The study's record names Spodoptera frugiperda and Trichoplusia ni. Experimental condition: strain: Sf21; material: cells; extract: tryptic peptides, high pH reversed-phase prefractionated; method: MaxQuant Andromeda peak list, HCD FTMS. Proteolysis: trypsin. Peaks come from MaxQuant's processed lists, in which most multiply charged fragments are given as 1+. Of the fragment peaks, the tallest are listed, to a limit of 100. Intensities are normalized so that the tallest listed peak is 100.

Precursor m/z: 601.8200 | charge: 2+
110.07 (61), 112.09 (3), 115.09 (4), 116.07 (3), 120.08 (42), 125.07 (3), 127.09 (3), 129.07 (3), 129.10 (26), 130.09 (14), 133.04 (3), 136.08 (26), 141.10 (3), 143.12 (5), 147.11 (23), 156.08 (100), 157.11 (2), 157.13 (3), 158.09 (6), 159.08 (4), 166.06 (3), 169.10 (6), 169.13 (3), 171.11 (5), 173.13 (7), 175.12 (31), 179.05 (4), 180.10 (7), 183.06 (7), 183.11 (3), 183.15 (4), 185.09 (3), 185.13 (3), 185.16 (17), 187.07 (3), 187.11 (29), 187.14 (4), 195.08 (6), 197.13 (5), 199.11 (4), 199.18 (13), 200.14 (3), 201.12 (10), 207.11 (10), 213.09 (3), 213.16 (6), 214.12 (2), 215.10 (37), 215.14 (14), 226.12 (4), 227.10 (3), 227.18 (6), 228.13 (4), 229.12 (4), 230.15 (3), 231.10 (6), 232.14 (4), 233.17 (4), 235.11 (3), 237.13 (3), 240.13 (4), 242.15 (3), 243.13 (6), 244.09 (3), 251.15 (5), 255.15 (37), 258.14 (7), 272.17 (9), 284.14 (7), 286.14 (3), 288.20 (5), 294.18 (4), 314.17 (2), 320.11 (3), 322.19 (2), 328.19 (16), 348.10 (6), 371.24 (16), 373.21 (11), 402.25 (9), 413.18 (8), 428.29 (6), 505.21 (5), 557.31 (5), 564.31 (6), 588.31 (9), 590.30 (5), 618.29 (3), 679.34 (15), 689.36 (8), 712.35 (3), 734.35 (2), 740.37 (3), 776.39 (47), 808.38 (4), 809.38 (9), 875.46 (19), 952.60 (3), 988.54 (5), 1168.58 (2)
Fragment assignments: 175.12 = y1 +R, 232.14 = y2 +G, 402.25 = y4 +GI, 588.31 = y6 +GE, 689.36 = y7 +T, 776.39 = y8 +S, 875.46 = y9 +V, 988.54 = y10 +L, 215.10 = b2 +DV, 328.19 = b3 +L, 157.11 = y1-H2O, 158.09 = y1-NH3, 187.11 = a2, 228.13 = int GIG, 244.09 = int GEG, 112.09 = Imm-R-NH3
Shortlist:
1. DVLVSTGEGIGR	99%
Formula: C50H87N15O19; Mass error: -4.0 ppm; Protein: Proliferation-associated protein 2G4 (LOC118268095, A0A2H1WJA6); Protein's organism: Spodoptera frugiperda